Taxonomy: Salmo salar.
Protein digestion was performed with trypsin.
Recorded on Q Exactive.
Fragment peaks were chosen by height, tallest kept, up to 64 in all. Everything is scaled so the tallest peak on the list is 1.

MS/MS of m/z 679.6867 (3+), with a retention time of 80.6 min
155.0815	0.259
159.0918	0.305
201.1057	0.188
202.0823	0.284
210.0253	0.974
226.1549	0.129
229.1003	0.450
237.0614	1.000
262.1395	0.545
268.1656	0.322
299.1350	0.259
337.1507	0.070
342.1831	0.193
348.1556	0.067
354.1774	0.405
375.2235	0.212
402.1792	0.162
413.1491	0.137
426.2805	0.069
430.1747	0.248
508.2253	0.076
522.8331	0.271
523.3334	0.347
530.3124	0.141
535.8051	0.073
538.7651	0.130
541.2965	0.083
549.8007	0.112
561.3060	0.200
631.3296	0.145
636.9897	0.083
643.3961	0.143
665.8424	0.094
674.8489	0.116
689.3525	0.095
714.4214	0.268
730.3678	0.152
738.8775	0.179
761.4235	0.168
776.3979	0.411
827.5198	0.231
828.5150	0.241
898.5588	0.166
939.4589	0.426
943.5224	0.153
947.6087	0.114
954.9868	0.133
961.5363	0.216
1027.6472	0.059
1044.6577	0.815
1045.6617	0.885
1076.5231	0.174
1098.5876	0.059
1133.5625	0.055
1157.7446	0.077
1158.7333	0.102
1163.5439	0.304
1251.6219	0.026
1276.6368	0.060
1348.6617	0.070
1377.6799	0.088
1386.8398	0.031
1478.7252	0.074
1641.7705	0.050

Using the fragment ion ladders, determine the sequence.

The precursor is at m/z 679.6867, its charge is 3+, and its neutral mass is 2036.038 Da.

For the y series, read from the C-terminus and start from water plus a proton (19.018):
y2 262.1395: +243.1217 = a gap consistent with D + K, or R + S
y3 375.2235: +113.0840 = L/I
y4 561.3060: +186.0825 = W
y5 689.3525: +128.0465 = Q
y6 776.3979: +87.0454 = S
y7 939.4589: +163.0610 = Y
y8 1076.5231: +137.0642 = H
y9 1163.5439: +87.0208 = S
y10 1276.6368: +113.0929 = L/I
y11 1377.6799: +101.0431 = T
y12 1478.7252: +101.0453 = T
y13 1641.7705: +163.0453 = Y
How far from the last y ion to MH+? 395.28 = an unassigned stretch

b ladder as read from the N-terminus, with a proton (1.007) as the base:
b2 226.1549: +225.1476 = a gap consistent with K + P
b 761.4235: +535.2686 = an unassigned stretch
b 961.5363: +200.1128 = a gap consistent with L/I + S, or T + V
b 1098.5876: +137.0513 = H

From b 226.1549, y 1641.7705 and the neutral mass: 170.13 = an unassigned stretch

So far the sequence reads {225.1476}{170.13}YTTLSHYSQWL{243.1217}, with masses in place of the unread parts. Any L could be I.

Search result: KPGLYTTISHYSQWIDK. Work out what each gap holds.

225.1476: KP, 225.148 by calculation
170.13: GL, 170.106 by calculation
243.1217: DK, 243.122 by calculation
Calculated mass 2036.037 Da; observed 2036.038 Da.

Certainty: 0.99
Fragment assignments:
m/z 262.14: y2
m/z 939.46: y7
m/z 776.40: y6
m/z 268.17: int PGL
m/z 159.09: immonium W
m/z 1163.54: y9
m/z 961.54: b9
m/z 375.22: y3
m/z 561.31: y4
m/z 738.88: b13 2+
m/z 1076.52: y8
m/z 761.42: b7
m/z 402.18: int SQW
m/z 943.52: b9-H2O
m/z 730.37: b13-NH3 2+
m/z 631.33: b11 2+
m/z 954.99: y16 2+
m/z 538.77: y8 2+
m/z 226.15: b2
m/z 674.85: b12 2+
m/z 549.80: b10 2+
m/z 689.35: y5
m/z 665.84: b12-H2O 2+
m/z 1377.68: y11
m/z 541.30: b10-NH3 2+
m/z 636.99: y16 3+
m/z 1478.73: y12
m/z 1276.64: y10
m/z 1098.59: b10
m/z 1641.77: y13